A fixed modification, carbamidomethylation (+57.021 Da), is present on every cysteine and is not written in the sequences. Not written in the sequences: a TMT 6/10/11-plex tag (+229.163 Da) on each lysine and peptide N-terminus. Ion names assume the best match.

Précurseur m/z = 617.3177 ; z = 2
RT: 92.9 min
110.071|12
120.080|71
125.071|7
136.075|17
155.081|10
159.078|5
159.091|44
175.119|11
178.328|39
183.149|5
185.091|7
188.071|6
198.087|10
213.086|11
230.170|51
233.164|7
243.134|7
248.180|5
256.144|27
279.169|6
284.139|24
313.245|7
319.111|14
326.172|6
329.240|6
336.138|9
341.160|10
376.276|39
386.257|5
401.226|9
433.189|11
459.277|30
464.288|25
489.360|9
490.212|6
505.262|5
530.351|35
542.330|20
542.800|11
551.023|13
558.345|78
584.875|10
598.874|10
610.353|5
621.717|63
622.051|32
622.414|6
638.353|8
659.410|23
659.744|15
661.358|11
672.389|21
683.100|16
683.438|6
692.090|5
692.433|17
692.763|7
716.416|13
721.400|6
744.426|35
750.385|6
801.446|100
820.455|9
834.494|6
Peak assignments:
336.138 y2
433.189 y3
490.212 y4
459.277 b3
558.345 b4
744.426 b5
801.446 b6
530.351 a4
341.160 WGP internal
159.091 Imm-W
230.170 tag ion
Proposed peptide: ATGVWGPWM
Reliability: firm, 99%
Chemical formula: C56[13C]4H85N12[15N]O13S; Calculated mass: 1232.6215 Da; Precursor error: -0.5 ppm; Matched intensity: 35%; Backbone bonds with an ion: 5 of 8; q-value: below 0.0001; Protein's organism: Homo sapiens; Neutral mass: 1232.621 Da

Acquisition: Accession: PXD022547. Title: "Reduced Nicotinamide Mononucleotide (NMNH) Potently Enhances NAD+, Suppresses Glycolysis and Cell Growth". Sample: Homo sapiens. Sample conditions: material: cultured cells. The proteins had been digested by trypsin. The peptide ions were fragmented by HCD; the mass spectrometer was Orbitrap Fusion Lumos.